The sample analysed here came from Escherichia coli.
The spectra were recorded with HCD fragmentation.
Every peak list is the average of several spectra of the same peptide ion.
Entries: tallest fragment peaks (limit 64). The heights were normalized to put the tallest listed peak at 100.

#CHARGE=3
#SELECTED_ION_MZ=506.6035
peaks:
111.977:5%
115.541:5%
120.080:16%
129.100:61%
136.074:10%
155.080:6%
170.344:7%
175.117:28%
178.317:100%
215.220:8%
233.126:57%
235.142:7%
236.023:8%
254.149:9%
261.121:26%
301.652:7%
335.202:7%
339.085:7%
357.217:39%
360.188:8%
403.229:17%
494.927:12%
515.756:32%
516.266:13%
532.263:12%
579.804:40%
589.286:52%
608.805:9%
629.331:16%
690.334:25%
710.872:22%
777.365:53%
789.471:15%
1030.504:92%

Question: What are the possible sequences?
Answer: PYVKPGVSTGELDR
ID confidence: secure, 99%

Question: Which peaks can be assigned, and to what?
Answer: 1030.50 y10+, 233.13 a2+, 777.37 y7+, 589.29 y5+, 579.80 y11++, 515.76 y10++, 175.12 y1+, 261.12 b2+, 690.33 y6+, 710.87 y13++, 403.23 y3+, 629.33 y12++, 516.27 y10++ iso1, 532.26 y4+, 136.07 Imm-Y, 254.15 int. PGV, 360.19 b3+, 155.08 int. PG